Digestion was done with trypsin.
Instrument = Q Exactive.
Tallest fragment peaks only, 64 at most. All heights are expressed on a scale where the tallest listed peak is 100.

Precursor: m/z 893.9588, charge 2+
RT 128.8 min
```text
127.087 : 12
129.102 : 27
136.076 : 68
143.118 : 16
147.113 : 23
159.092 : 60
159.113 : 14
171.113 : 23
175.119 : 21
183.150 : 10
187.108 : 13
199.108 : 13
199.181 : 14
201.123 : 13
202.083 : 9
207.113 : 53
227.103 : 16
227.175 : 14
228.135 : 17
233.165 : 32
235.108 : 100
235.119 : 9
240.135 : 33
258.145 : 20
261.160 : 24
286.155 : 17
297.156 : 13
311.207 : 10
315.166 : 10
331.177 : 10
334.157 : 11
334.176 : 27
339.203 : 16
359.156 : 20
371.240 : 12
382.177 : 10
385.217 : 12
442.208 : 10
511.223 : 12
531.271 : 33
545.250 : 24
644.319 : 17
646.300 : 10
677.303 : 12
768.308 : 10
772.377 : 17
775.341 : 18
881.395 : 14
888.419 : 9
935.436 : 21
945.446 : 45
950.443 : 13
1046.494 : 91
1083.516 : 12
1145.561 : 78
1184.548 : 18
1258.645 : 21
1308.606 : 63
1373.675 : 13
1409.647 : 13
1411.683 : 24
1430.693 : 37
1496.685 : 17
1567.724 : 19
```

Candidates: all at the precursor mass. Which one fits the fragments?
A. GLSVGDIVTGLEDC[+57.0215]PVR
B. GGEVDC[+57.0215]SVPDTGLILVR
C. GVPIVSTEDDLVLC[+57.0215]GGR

Answer: A
b and y ions matched to peaks: 14 for A, 1 for B and 1 for C.

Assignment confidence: fairly confident, 90%
Annotation: 1046.494 (y9), 1145.561 (y10), 945.446 (y8), 1430.693 (y13), 240.135 (b3-H2O), 531.271 (y4), 171.113 (b2), 1258.645 (y11), 175.119 (y1), 359.156 (SVGD internal), 258.145 (b3), 775.341 (y6), 143.118 (a2), 339.203 (b4-H2O), 1373.675 (y12), 371.240 (y3), 646.300 (y5), 888.419 (y7)